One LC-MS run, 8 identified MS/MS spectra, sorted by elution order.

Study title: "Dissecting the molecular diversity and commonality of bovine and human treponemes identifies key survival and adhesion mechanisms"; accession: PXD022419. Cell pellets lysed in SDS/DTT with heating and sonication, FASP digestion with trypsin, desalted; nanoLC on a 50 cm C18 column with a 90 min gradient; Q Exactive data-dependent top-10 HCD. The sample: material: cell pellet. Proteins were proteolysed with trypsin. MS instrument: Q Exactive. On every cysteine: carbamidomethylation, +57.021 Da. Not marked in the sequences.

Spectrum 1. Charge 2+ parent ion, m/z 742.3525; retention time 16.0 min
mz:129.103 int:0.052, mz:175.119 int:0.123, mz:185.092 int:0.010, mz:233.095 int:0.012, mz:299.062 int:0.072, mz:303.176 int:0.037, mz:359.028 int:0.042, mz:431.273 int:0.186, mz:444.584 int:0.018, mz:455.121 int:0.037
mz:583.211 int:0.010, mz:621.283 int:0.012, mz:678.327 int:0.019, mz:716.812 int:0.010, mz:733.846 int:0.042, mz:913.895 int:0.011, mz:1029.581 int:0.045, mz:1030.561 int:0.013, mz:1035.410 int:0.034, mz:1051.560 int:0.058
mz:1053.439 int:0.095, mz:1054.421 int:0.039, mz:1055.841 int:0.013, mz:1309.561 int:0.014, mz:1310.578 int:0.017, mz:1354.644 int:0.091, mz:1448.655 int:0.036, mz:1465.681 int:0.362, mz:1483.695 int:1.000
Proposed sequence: EMGDKVNAADKQR, carrying a sodium ion in place of a proton (+21.982 Da) at an undetermined site
Confidence in the match: 90%
Alternative assignments: -
Annotation:
mz:129.103 int:0.052 "unknown", mz:175.119 int:0.123 "y1", mz:185.092 int:0.010 "unknown", mz:233.095 int:0.012 "a2", mz:299.062 int:0.072 "unknown", mz:303.176 int:0.037 "y2", mz:359.028 int:0.042 "unknown", mz:431.273 int:0.186 "y3", mz:444.584 int:0.018 "unknown", mz:455.121 int:0.037 "b4"
mz:583.211 int:0.010 "b5", mz:621.283 int:0.012 "unknown", mz:678.327 int:0.019 "unknown", mz:716.812 int:0.010 "unknown", mz:733.846 int:0.042 "p-NH3(2+)", mz:913.895 int:0.011 "unknown", mz:1029.581 int:0.045 "y9", mz:1030.561 int:0.013 "unknown", mz:1035.410 int:0.034 "b10-H2O", mz:1051.560 int:0.058 "unknown"
mz:1053.439 int:0.095 "b10", mz:1054.421 int:0.039 "unknown", mz:1055.841 int:0.013 "unknown", mz:1309.561 int:0.014 "b12", mz:1310.578 int:0.017 "unknown", mz:1354.644 int:0.091 "y12", mz:1448.655 int:0.036 "unknown", mz:1465.681 int:0.362 "unknown", mz:1483.695 int:1.000 "p"

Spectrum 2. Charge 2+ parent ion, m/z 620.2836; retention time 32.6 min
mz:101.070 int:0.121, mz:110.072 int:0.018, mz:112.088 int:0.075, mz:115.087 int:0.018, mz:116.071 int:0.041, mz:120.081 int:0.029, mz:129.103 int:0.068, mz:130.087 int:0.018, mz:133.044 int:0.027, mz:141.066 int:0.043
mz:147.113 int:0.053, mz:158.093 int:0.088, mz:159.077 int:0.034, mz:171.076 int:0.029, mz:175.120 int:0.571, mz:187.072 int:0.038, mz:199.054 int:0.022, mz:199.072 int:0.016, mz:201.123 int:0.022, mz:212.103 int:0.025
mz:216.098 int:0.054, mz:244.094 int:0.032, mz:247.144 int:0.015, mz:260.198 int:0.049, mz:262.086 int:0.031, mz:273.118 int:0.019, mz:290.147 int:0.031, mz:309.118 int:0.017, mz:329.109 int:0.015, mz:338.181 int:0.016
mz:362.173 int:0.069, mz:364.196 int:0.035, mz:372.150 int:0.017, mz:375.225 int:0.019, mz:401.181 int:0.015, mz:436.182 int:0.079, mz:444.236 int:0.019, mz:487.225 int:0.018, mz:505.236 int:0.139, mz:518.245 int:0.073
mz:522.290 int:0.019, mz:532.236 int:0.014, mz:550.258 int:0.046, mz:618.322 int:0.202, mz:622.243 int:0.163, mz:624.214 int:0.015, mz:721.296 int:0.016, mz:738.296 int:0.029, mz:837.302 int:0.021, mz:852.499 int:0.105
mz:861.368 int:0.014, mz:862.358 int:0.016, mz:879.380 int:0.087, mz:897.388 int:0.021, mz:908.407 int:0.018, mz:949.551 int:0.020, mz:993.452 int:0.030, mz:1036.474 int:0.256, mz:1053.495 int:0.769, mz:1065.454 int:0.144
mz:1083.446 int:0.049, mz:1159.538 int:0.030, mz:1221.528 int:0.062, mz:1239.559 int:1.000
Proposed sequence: ADQGIDLSQDR plus a sodium ion in place of a proton (+21.982 Da), site not determined
Confidence in the match: 90%
Alternative assignments: -
Annotation:
mz:101.070 int:0.121 "imm(Q)", mz:110.072 int:0.018 "unknown", mz:112.088 int:0.075 "imm(R-NH3)", mz:115.087 int:0.018 "unknown", mz:116.071 int:0.041 "unknown", mz:120.081 int:0.029 "unknown", mz:129.103 int:0.068 "unknown", mz:130.087 int:0.018 "unknown", mz:133.044 int:0.027 "unknown", mz:141.066 int:0.043 "unknown"
mz:147.113 int:0.053 "unknown", mz:158.093 int:0.088 "y1-NH3", mz:159.077 int:0.034 "a2", mz:171.076 int:0.029 "unknown", mz:175.120 int:0.571 "y1", mz:187.072 int:0.038 "b2", mz:199.054 int:0.022 "unknown", mz:199.072 int:0.016 "unknown", mz:201.123 int:0.022 "int LS", mz:212.103 int:0.025 "unknown"
mz:216.098 int:0.054 "int SQ", mz:244.094 int:0.032 "int DQ", mz:247.144 int:0.015 "unknown", mz:260.198 int:0.049 "unknown", mz:262.086 int:0.031 "unknown", mz:273.118 int:0.019 "y2-NH3", mz:290.147 int:0.031 "y2", mz:309.118 int:0.017 "unknown", mz:329.109 int:0.015 "unknown", mz:338.181 int:0.016 "unknown"
mz:362.173 int:0.069 "unknown", mz:364.196 int:0.035 "unknown", mz:372.150 int:0.017 "b4", mz:375.225 int:0.019 "unknown", mz:401.181 int:0.015 "y3-NH3", mz:436.182 int:0.079 "int QGID(+21.98)", mz:444.236 int:0.019 "unknown", mz:487.225 int:0.018 "y4-H2O", mz:505.236 int:0.139 "y4", mz:518.245 int:0.073 "y9-H2O(2+)"
mz:522.290 int:0.019 "unknown", mz:532.236 int:0.014 "unknown", mz:550.258 int:0.046 "unknown", mz:618.322 int:0.202 "y5", mz:622.243 int:0.163 "b6", mz:624.214 int:0.015 "unknown", mz:721.296 int:0.016 "unknown", mz:738.296 int:0.029 "y6-NH3", mz:837.302 int:0.021 "unknown", mz:852.499 int:0.105 "unknown"
mz:861.368 int:0.014 "unknown", mz:862.358 int:0.016 "unknown", mz:879.380 int:0.087 "unknown", mz:897.388 int:0.021 "unknown", mz:908.407 int:0.018 "y8-NH3", mz:949.551 int:0.020 "unknown", mz:993.452 int:0.030 "unknown", mz:1036.474 int:0.256 "y9-NH3", mz:1053.495 int:0.769 "y9", mz:1065.454 int:0.144 "b10"
mz:1083.446 int:0.049 "unknown", mz:1159.538 int:0.030 "unknown", mz:1221.528 int:0.062 "unknown", mz:1239.559 int:1.000 "p"

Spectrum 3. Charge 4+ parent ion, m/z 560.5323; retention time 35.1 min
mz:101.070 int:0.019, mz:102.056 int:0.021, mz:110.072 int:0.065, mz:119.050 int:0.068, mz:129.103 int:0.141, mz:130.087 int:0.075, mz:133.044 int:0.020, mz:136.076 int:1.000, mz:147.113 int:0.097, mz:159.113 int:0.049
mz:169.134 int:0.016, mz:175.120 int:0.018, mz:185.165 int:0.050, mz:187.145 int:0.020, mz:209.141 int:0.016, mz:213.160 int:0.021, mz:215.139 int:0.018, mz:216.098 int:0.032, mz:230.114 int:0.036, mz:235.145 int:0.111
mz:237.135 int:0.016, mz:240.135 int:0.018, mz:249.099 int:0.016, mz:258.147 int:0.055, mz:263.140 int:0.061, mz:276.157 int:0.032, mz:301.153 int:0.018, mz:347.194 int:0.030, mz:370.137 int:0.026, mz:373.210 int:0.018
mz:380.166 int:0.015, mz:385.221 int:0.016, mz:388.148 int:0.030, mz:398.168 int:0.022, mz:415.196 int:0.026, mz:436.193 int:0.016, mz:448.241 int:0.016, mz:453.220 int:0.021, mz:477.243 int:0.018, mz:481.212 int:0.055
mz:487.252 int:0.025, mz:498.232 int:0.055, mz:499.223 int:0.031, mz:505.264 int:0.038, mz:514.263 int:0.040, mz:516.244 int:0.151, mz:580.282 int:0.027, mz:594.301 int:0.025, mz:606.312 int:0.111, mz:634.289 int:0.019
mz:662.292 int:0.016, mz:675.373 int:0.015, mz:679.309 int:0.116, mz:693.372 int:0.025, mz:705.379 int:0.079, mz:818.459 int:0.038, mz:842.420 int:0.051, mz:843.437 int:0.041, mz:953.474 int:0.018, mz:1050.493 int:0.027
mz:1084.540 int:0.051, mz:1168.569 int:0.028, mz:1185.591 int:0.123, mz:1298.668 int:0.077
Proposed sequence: KN(+0.98)GNTYYVLTNQHVTGTAEK
Confidence in the match: 95%
Alternative assignments: -
Annotation:
mz:101.070 int:0.019 "imm(Q)", mz:102.056 int:0.021 "imm(E)", mz:110.072 int:0.065 "imm(H)", mz:119.050 int:0.068 "unknown", mz:129.103 int:0.141 "y1-H2O", mz:130.087 int:0.075 "y1-NH3", mz:133.044 int:0.020 "unknown", mz:136.076 int:1.000 "imm(Y)", mz:147.113 int:0.097 "y1", mz:159.113 int:0.049 "unknown"
mz:169.134 int:0.016 "unknown", mz:175.120 int:0.018 "unknown", mz:185.165 int:0.050 "int VL-CO", mz:187.145 int:0.020 "int LT-CO", mz:209.141 int:0.016 "int HV-CO", mz:213.160 int:0.021 "int VL", mz:215.139 int:0.018 "int LT", mz:216.098 int:0.032 "int NT", mz:230.114 int:0.036 "int GTA", mz:235.145 int:0.111 "int YV-CO"
mz:237.135 int:0.016 "int HV", mz:240.135 int:0.018 "unknown", mz:249.099 int:0.016 "unknown", mz:258.147 int:0.055 "y2-H2O", mz:263.140 int:0.061 "int YV", mz:276.157 int:0.032 "y2", mz:301.153 int:0.018 "b3", mz:347.194 int:0.030 "y3", mz:370.137 int:0.026 "unknown", mz:373.210 int:0.018 "unknown"
mz:380.166 int:0.015 "unknown", mz:385.221 int:0.016 "unknown", mz:388.148 int:0.030 "int N(+0.98)GNT", mz:398.168 int:0.022 "b4-NH3", mz:415.196 int:0.026 "b4", mz:436.193 int:0.016 "unknown", mz:448.241 int:0.016 "y4", mz:453.220 int:0.021 "unknown", mz:477.243 int:0.018 "y9-NH3(2+)", mz:481.212 int:0.055 "unknown"
mz:487.252 int:0.025 "y5-H2O", mz:498.232 int:0.055 "b5-H2O", mz:499.223 int:0.031 "unknown", mz:505.264 int:0.038 "y5", mz:514.263 int:0.040 "unknown", mz:516.244 int:0.151 "b5", mz:580.282 int:0.027 "unknown", mz:594.301 int:0.025 "unknown", mz:606.312 int:0.111 "y6", mz:634.289 int:0.019 "unknown"
mz:662.292 int:0.016 "unknown", mz:675.373 int:0.015 "unknown", mz:679.309 int:0.116 "b6", mz:693.372 int:0.025 "unknown", mz:705.379 int:0.079 "y7", mz:818.459 int:0.038 "unknown", mz:842.420 int:0.051 "unknown", mz:843.437 int:0.041 "unknown", mz:953.474 int:0.018 "y9-NH3", mz:1050.493 int:0.027 "unknown"
mz:1084.540 int:0.051 "y10", mz:1168.569 int:0.028 "y11-NH3", mz:1185.591 int:0.123 "y11", mz:1298.668 int:0.077 "y12"

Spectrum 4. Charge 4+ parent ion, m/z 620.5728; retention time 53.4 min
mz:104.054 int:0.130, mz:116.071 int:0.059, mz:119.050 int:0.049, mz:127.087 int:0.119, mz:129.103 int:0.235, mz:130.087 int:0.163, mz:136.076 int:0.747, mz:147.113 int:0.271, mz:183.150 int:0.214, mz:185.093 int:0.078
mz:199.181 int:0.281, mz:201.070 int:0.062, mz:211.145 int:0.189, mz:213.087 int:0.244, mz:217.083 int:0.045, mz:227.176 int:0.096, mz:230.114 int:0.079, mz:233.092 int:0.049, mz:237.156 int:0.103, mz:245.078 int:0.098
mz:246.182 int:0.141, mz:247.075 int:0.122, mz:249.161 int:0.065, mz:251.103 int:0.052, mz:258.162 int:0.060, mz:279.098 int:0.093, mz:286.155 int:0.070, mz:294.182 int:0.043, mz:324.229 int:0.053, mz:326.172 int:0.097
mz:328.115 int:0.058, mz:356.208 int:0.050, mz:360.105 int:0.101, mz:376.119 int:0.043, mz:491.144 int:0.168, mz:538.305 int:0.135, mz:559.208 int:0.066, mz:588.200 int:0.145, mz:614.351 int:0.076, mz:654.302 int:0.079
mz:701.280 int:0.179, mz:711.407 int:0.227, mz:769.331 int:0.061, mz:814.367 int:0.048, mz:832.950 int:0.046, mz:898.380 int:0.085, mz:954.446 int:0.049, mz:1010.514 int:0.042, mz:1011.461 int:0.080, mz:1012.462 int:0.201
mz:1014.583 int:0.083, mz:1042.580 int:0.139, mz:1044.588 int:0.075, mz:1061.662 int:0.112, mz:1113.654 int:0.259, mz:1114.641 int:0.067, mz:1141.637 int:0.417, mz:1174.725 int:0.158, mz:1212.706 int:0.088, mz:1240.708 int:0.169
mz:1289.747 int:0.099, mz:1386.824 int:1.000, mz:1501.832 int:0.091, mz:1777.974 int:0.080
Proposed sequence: MDEDPLLYDPDLTKRPAYVVK at M+1
Confidence in the match: 99%
Alternative assignments: -
Annotation:
mz:104.054 int:0.130 "imm(M)", mz:116.071 int:0.059 "unknown", mz:119.050 int:0.049 "unknown", mz:127.087 int:0.119 "unknown", mz:129.103 int:0.235 "y1-H2O", mz:130.087 int:0.163 "y1-NH3", mz:136.076 int:0.747 "imm(Y)", mz:147.113 int:0.271 "y1", mz:183.150 int:0.214 "int PL-CO", mz:185.093 int:0.078 "int DP-CO"
mz:199.181 int:0.281 "int LL-CO", mz:201.070 int:0.062 "unknown", mz:211.145 int:0.189 "int PL", mz:213.087 int:0.244 "int DP", mz:217.083 int:0.045 "int DE-CO", mz:227.176 int:0.096 "int LL", mz:230.114 int:0.079 "unknown", mz:233.092 int:0.049 "unknown", mz:237.156 int:0.103 "unknown", mz:245.078 int:0.098 "int DE"
mz:246.182 int:0.141 "y2", mz:247.075 int:0.122 "b2", mz:249.161 int:0.065 "unknown", mz:251.103 int:0.052 "int YD-CO", mz:258.162 int:0.060 "unknown", mz:279.098 int:0.093 "int YD", mz:286.155 int:0.070 "unknown", mz:294.182 int:0.043 "unknown", mz:324.229 int:0.053 "int PLL", mz:326.172 int:0.097 "int DPL"
mz:328.115 int:0.058 "int DPD", mz:356.208 int:0.050 "unknown", mz:360.105 int:0.101 "int DED", mz:376.119 int:0.043 "b3", mz:491.144 int:0.168 "b4", mz:538.305 int:0.135 "unknown", mz:559.208 int:0.066 "unknown", mz:588.200 int:0.145 "b5", mz:614.351 int:0.076 "unknown", mz:654.302 int:0.079 "unknown"
mz:701.280 int:0.179 "b6", mz:711.407 int:0.227 "unknown", mz:769.331 int:0.061 "unknown", mz:814.367 int:0.048 "b7", mz:832.950 int:0.046 "y14(2+)", mz:898.380 int:0.085 "unknown", mz:954.446 int:0.049 "unknown", mz:1010.514 int:0.042 "unknown", mz:1011.461 int:0.080 "unknown", mz:1012.462 int:0.201 "unknown"
mz:1014.583 int:0.083 "unknown", mz:1042.580 int:0.139 "unknown", mz:1044.588 int:0.075 "unknown", mz:1061.662 int:0.112 "y9", mz:1113.654 int:0.259 "unknown", mz:1114.641 int:0.067 "unknown", mz:1141.637 int:0.417 "unknown", mz:1174.725 int:0.158 "y10", mz:1212.706 int:0.088 "unknown", mz:1240.708 int:0.169 "unknown"
mz:1289.747 int:0.099 "y11", mz:1386.824 int:1.000 "y12", mz:1501.832 int:0.091 "y13", mz:1777.974 int:0.080 "y15"

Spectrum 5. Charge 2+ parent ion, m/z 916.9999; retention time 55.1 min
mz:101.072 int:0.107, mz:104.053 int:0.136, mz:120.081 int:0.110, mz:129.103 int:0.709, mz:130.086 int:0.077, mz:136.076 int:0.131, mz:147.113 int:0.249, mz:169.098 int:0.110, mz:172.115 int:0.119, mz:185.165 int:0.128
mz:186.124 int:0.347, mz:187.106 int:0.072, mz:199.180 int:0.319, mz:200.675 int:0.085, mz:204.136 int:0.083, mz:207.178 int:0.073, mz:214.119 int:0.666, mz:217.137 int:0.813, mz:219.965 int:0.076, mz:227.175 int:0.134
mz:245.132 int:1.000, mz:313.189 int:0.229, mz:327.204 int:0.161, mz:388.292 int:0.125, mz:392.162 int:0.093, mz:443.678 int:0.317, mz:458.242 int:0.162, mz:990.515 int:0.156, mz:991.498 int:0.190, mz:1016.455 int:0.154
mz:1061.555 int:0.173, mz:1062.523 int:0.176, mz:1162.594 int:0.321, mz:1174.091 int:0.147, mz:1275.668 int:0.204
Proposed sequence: MLVNVLTAGDDVSEKLK at M+1
Confidence in the match: 99%
Alternative assignments: -
Annotation:
mz:101.072 int:0.107 "unknown", mz:104.053 int:0.136 "imm(M)", mz:120.081 int:0.110 "unknown", mz:129.103 int:0.709 "y1-H2O", mz:130.086 int:0.077 "y1-NH3", mz:136.076 int:0.131 "unknown", mz:147.113 int:0.249 "y1", mz:169.098 int:0.110 "int VS-H2O", mz:172.115 int:0.119 "unknown", mz:185.165 int:0.128 "unknown"
mz:186.124 int:0.347 "int VN-CO", mz:187.106 int:0.072 "int VS", mz:199.180 int:0.319 "unknown", mz:200.675 int:0.085 "unknown", mz:204.136 int:0.083 "unknown", mz:207.178 int:0.073 "unknown", mz:214.119 int:0.666 "int VN", mz:217.137 int:0.813 "a2", mz:219.965 int:0.076 "unknown", mz:227.175 int:0.134 "unknown"
mz:245.132 int:1.000 "b2", mz:313.189 int:0.229 "int VNV", mz:327.204 int:0.161 "int LVN", mz:388.292 int:0.125 "y3", mz:392.162 int:0.093 "unknown", mz:443.678 int:0.317 "unknown", mz:458.242 int:0.162 "b4", mz:990.515 int:0.156 "y9", mz:991.498 int:0.190 "unknown", mz:1016.455 int:0.154 "unknown"
mz:1061.555 int:0.173 "y10", mz:1062.523 int:0.176 "unknown", mz:1162.594 int:0.321 "y11", mz:1174.091 int:0.147 "unknown", mz:1275.668 int:0.204 "y12"

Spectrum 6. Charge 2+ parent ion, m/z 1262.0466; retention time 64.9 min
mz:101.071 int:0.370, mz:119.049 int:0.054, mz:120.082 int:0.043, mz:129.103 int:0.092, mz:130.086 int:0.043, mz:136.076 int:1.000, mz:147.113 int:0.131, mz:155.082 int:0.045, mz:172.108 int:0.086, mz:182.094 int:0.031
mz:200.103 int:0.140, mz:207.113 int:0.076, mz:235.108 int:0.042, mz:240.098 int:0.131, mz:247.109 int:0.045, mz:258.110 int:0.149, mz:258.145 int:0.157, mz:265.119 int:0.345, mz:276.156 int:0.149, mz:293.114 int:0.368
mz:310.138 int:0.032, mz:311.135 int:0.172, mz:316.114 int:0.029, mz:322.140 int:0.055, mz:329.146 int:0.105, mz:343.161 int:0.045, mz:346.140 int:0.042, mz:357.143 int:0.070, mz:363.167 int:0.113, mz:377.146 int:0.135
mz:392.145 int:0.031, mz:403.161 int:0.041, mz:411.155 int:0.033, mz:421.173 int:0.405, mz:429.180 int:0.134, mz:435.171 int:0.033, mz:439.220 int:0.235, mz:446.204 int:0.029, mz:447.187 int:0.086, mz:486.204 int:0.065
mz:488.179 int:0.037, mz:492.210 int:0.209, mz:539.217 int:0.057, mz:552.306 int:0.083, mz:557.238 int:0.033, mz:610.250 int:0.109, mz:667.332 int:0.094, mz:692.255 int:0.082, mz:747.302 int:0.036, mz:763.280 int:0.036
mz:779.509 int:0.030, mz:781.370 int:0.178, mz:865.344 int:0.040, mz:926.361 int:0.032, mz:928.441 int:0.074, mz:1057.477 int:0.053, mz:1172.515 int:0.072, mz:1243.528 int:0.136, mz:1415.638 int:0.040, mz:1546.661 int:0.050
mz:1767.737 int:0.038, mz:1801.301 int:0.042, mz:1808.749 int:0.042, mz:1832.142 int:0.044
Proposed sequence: YEQAYTGYMTAADEFNDIYEK at M+1
Confidence in the match: 99%
Alternative assignments: -
Annotation:
mz:101.071 int:0.370 "imm(Q)", mz:119.049 int:0.054 "unknown", mz:120.082 int:0.043 "imm(F)", mz:129.103 int:0.092 "y1-H2O", mz:130.086 int:0.043 "y1-NH3", mz:136.076 int:1.000 "imm(Y)", mz:147.113 int:0.131 "y1", mz:155.082 int:0.045 "unknown", mz:172.108 int:0.086 "int QA-CO", mz:182.094 int:0.031 "unknown"
mz:200.103 int:0.140 "int QA", mz:207.113 int:0.076 "int AY-CO", mz:235.108 int:0.042 "int AY", mz:240.098 int:0.131 "int EQ-H2O", mz:247.109 int:0.045 "unknown", mz:258.110 int:0.149 "int EQ", mz:258.145 int:0.157 "y2-H2O", mz:265.119 int:0.345 "a2", mz:276.156 int:0.149 "y2", mz:293.114 int:0.368 "b2"
mz:310.138 int:0.032 "unknown", mz:311.135 int:0.172 "int EQA-H2O", mz:316.114 int:0.029 "int ADE", mz:322.140 int:0.055 "int YTG", mz:329.146 int:0.105 "int EQA", mz:343.161 int:0.045 "int NDI", mz:346.140 int:0.042 "unknown", mz:357.143 int:0.070 "unknown", mz:363.167 int:0.113 "int QAY", mz:377.146 int:0.135 "int FND"
mz:392.145 int:0.031 "int DEF", mz:403.161 int:0.041 "b3-H2O", mz:411.155 int:0.033 "unknown", mz:421.173 int:0.405 "b3", mz:429.180 int:0.134 "unknown", mz:435.171 int:0.033 "unknown", mz:439.220 int:0.235 "y3", mz:446.204 int:0.029 "unknown", mz:447.187 int:0.086 "unknown", mz:486.204 int:0.065 "unknown"
mz:488.179 int:0.037 "unknown", mz:492.210 int:0.209 "b4", mz:539.217 int:0.057 "unknown", mz:552.306 int:0.083 "y4", mz:557.238 int:0.033 "unknown", mz:610.250 int:0.109 "unknown", mz:667.332 int:0.094 "y5", mz:692.255 int:0.082 "unknown", mz:747.302 int:0.036 "unknown", mz:763.280 int:0.036 "unknown"
mz:779.509 int:0.030 "unknown", mz:781.370 int:0.178 "y6", mz:865.344 int:0.040 "unknown", mz:926.361 int:0.032 "unknown", mz:928.441 int:0.074 "y7", mz:1057.477 int:0.053 "y8", mz:1172.515 int:0.072 "y9", mz:1243.528 int:0.136 "unknown", mz:1415.638 int:0.040 "y12", mz:1546.661 int:0.050 "unknown"
mz:1767.737 int:0.038 "unknown", mz:1801.301 int:0.042 "unknown", mz:1808.749 int:0.042 "unknown", mz:1832.142 int:0.044 "unknown"

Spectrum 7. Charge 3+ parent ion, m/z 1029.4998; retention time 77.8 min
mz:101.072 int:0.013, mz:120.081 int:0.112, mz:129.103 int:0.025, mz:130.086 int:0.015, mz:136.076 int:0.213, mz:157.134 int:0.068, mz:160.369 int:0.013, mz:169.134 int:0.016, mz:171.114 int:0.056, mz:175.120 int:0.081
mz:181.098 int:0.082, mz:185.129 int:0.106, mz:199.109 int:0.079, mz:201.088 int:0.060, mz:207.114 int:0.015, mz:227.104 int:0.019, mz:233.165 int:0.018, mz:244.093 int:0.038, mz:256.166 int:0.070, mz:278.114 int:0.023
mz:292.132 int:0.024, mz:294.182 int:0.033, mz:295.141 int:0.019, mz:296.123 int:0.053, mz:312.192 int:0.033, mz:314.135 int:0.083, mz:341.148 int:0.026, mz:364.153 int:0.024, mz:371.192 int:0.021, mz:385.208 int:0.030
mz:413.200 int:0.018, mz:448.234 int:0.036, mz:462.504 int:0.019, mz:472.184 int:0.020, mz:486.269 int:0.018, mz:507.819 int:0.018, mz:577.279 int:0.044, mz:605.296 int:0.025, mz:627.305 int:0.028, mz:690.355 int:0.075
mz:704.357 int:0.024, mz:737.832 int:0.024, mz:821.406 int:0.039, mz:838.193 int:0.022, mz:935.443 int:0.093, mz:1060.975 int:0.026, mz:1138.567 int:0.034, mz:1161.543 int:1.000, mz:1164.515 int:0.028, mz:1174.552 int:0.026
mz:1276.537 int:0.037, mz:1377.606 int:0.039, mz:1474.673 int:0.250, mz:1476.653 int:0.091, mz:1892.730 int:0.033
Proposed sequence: ALAEYGVTAFNPTLYPTDPENMIECIR at M+1
Confidence in the match: 98%
Alternative assignments: -
Annotation:
mz:101.072 int:0.013 "unknown", mz:120.081 int:0.112 "imm(F)", mz:129.103 int:0.025 "unknown", mz:130.086 int:0.015 "unknown", mz:136.076 int:0.213 "imm(Y)", mz:157.134 int:0.068 "a2", mz:160.369 int:0.013 "unknown", mz:169.134 int:0.016 "unknown", mz:171.114 int:0.056 "int PT-CO", mz:175.120 int:0.081 "y1"
mz:181.098 int:0.082 "int PT-H2O", mz:185.129 int:0.106 "b2", mz:199.109 int:0.079 "int PT", mz:201.088 int:0.060 "int AE", mz:207.114 int:0.015 "unknown", mz:227.104 int:0.019 "int PE", mz:233.165 int:0.018 "unknown", mz:244.093 int:0.038 "int EN", mz:256.166 int:0.070 "b3", mz:278.114 int:0.023 "unknown"
mz:292.132 int:0.024 "unknown", mz:294.182 int:0.033 "int PTL-H2O", mz:295.141 int:0.019 "unknown", mz:296.123 int:0.053 "int PTD-H2O", mz:312.192 int:0.033 "int PTL", mz:314.135 int:0.083 "int PTD", mz:341.148 int:0.026 "int PEN", mz:364.153 int:0.024 "int AEY", mz:371.192 int:0.021 "unknown", mz:385.208 int:0.030 "b4"
mz:413.200 int:0.018 "unknown", mz:448.234 int:0.036 "y3", mz:462.504 int:0.019 "unknown", mz:472.184 int:0.020 "int PENM", mz:486.269 int:0.018 "unknown", mz:507.819 int:0.018 "unknown", mz:577.279 int:0.044 "y4", mz:605.296 int:0.025 "b6", mz:627.305 int:0.028 "unknown", mz:690.355 int:0.075 "y5"
mz:704.357 int:0.024 "b7", mz:737.832 int:0.024 "y12(2+)", mz:821.406 int:0.039 "y6", mz:838.193 int:0.022 "unknown", mz:935.443 int:0.093 "y7", mz:1060.975 int:0.026 "unknown", mz:1138.567 int:0.034 "unknown", mz:1161.543 int:1.000 "y9", mz:1164.515 int:0.028 "unknown", mz:1174.552 int:0.026 "unknown"
mz:1276.537 int:0.037 "unknown", mz:1377.606 int:0.039 "y11", mz:1474.673 int:0.250 "y12", mz:1476.653 int:0.091 "unknown", mz:1892.730 int:0.033 "unknown"

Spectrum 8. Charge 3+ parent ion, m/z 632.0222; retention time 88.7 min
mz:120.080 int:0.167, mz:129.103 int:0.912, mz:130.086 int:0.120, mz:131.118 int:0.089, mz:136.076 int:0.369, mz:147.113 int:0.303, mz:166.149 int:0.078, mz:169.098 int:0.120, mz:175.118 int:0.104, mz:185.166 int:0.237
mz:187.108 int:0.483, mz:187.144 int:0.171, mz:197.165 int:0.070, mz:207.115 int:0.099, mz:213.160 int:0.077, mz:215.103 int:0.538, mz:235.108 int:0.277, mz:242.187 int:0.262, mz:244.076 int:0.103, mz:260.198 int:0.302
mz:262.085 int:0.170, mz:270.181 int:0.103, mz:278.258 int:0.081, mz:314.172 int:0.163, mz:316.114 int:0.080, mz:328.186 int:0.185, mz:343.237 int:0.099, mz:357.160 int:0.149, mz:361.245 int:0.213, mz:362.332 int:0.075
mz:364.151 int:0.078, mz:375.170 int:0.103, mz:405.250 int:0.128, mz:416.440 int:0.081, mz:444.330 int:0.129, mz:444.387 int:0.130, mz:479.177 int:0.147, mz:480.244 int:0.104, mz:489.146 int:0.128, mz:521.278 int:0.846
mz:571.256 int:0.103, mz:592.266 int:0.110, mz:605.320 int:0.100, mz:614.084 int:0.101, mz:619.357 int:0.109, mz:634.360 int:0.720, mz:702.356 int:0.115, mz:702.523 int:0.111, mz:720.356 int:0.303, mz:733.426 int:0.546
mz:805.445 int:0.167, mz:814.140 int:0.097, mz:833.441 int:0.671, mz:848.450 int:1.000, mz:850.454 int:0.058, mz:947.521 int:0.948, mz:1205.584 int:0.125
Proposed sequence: IKYAEDLIVDVLCTIK at M+1
Confidence in the match: 99%
Alternative assignments: -
Annotation:
mz:120.080 int:0.167 "unknown", mz:129.103 int:0.912 "y1-H2O", mz:130.086 int:0.120 "y1-NH3", mz:131.118 int:0.089 "unknown", mz:136.076 int:0.369 "imm(Y)", mz:147.113 int:0.303 "y1", mz:166.149 int:0.078 "unknown", mz:169.098 int:0.120 "unknown", mz:175.118 int:0.104 "unknown", mz:185.166 int:0.237 "int IV-CO"
mz:187.108 int:0.483 "int VD-CO", mz:187.144 int:0.171 "unknown", mz:197.165 int:0.070 "unknown", mz:207.115 int:0.099 "int YA-CO", mz:213.160 int:0.077 "int IV", mz:215.103 int:0.538 "int VD", mz:235.108 int:0.277 "int YA", mz:242.187 int:0.262 "b2", mz:244.076 int:0.103 "int CT-H2O", mz:260.198 int:0.302 "y2"
mz:262.085 int:0.170 "int CT", mz:270.181 int:0.103 "unknown", mz:278.258 int:0.081 "unknown", mz:314.172 int:0.163 "int VDV", mz:316.114 int:0.080 "int AED", mz:328.186 int:0.185 "int IVD", mz:343.237 int:0.099 "y3-H2O", mz:357.160 int:0.149 "int LCT-H2O", mz:361.245 int:0.213 "y3", mz:362.332 int:0.075 "unknown"
mz:364.151 int:0.078 "int YAE", mz:375.170 int:0.103 "int LCT", mz:405.250 int:0.128 "b3", mz:416.440 int:0.081 "unknown", mz:444.330 int:0.129 "unknown", mz:444.387 int:0.130 "unknown", mz:479.177 int:0.147 "int YAED", mz:480.244 int:0.104 "unknown", mz:489.146 int:0.128 "unknown", mz:521.278 int:0.846 "y4"
mz:571.256 int:0.103 "unknown", mz:592.266 int:0.110 "unknown", mz:605.320 int:0.100 "unknown", mz:614.084 int:0.101 "unknown", mz:619.357 int:0.109 "unknown", mz:634.360 int:0.720 "y5", mz:702.356 int:0.115 "unknown", mz:702.523 int:0.111 "unknown", mz:720.356 int:0.303 "b6", mz:733.426 int:0.546 "y6"
mz:805.445 int:0.167 "a7", mz:814.140 int:0.097 "unknown", mz:833.441 int:0.671 "b7", mz:848.450 int:1.000 "y7", mz:850.454 int:0.058 "unknown", mz:947.521 int:0.948 "y8", mz:1205.584 int:0.125 "unknown"